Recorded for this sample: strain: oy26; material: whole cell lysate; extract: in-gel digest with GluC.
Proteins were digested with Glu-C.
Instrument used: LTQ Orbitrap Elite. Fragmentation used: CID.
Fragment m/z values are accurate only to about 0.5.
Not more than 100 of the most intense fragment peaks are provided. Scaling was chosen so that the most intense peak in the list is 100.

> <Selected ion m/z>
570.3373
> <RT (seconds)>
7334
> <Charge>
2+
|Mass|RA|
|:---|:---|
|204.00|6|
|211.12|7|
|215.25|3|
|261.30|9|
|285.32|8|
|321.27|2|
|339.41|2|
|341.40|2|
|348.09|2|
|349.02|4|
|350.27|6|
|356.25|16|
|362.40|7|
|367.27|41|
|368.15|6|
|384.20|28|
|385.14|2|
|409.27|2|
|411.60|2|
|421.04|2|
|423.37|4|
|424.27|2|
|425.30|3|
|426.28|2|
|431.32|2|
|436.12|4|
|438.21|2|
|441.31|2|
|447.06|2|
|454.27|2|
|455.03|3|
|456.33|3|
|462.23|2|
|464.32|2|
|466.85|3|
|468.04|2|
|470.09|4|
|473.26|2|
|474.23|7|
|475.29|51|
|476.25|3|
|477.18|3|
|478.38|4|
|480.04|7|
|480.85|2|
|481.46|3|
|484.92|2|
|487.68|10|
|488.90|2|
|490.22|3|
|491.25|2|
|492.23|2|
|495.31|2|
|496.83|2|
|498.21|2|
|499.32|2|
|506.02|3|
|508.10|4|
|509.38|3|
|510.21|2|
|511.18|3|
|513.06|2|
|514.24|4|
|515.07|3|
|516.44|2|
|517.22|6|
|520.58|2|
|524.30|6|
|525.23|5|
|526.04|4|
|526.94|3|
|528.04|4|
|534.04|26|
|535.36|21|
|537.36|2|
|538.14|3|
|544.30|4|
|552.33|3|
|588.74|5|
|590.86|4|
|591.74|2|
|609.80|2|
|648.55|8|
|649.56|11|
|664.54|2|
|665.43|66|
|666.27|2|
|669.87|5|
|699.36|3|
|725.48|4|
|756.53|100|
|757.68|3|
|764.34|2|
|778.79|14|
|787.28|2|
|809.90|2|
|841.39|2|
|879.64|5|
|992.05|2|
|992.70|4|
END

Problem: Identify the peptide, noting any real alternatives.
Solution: GLNVPAIITLE
Confidence: very high

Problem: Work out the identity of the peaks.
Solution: [(261.30, "y2"), (362.40, "y3"), (475.29, "y4"), (756.53, "y7"), (285.32, "b3"), (384.20, "b4"), (481.46, "b5"), (552.33, "b6"), (665.43, "b7"), (778.79, "b8"), (879.64, "b9"), (992.70, "b10"), (367.27, "b4-NH3"), (535.36, "b6-NH3"), (648.55, "b7-NH3"), (356.25, "a4"), (368.15, "b4-NH3 M+1"), (385.14, "b4 M+1"), (476.25, "y4 M+1"), (666.27, "b7 M+1"), (757.68, "y7 M+1")]

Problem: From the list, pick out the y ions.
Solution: y2, y3, y4 and y7.

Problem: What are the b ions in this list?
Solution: b3, b4, b5, b6, b7, b8, b9 and b10.

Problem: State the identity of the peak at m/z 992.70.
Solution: The signal at m/z 992.70 is annotated b10: the first 10 residues (GLNVPAIITL), charge 1+.

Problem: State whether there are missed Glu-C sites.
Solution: Zero.